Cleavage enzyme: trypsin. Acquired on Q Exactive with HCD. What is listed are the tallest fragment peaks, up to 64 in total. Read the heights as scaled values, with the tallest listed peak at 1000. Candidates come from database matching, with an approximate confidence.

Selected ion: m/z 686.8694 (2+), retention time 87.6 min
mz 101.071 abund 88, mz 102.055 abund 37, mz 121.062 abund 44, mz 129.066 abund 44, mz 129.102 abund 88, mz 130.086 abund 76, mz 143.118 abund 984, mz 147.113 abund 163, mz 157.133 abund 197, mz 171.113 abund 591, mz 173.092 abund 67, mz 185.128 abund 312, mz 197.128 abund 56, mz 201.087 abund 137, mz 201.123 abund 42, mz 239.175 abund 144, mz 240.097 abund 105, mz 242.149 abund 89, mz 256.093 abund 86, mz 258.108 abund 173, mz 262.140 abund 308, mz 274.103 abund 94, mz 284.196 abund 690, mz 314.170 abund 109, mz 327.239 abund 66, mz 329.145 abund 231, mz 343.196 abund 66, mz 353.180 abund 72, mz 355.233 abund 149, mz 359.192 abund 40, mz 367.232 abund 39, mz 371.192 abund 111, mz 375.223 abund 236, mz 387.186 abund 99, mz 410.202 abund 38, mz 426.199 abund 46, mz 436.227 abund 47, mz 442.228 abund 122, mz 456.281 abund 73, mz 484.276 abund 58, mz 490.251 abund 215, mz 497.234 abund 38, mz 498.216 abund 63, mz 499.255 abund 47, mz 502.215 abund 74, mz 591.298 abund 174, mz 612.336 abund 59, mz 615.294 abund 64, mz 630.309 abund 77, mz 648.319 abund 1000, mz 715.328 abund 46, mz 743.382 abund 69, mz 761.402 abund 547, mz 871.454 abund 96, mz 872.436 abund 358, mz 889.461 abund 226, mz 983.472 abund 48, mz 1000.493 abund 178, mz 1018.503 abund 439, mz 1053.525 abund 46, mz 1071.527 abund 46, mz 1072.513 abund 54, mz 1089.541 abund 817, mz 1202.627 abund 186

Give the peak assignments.
101.071 = imm(Q), 102.055 = imm(E), 129.102 = y(1)-H2O, 130.086 = y(1)-NH3, 143.118 = a(2), 147.113 = y(1), 157.133 = int(IA-CO), 171.113 = b(2), 173.092 = int(AE-CO), 185.128 = int(IA), 201.087 = int(AE), 240.097 = int(EQ-H2O), 242.149 = int(QL), 256.093 = int(GTD-H2O), 258.108 = int(EQ), 262.140 = y(2), 274.103 = int(GTD), 284.196 = b(3), 314.170 = int(IAE), 327.239 = a(4), 329.145 = int(AEQ), 353.180 = int(EQL-H2O), 355.233 = b(4), 371.192 = int(EQL), 375.223 = y(3), 387.186 = int(LGTD), 436.227 = y(8)-H2O++, 442.228 = int(IAEQ), 456.281 = a(5), 484.276 = b(5), 490.251 = y(4), 591.298 = y(5), 612.336 = b(6), 630.309 = y(6)-H2O, 648.319 = y(6), 761.402 = y(7), 871.454 = y(8)-H2O, 872.436 = y(8)-NH3, 889.461 = y(8), 1000.493 = y(9)-H2O, 1018.503 = y(9), 1071.527 = y(10)-H2O, 1072.513 = y(10)-NH3, 1089.541 = y(10), 1202.627 = y(11)

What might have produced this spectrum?
GIIAEQLGTDLDK 99%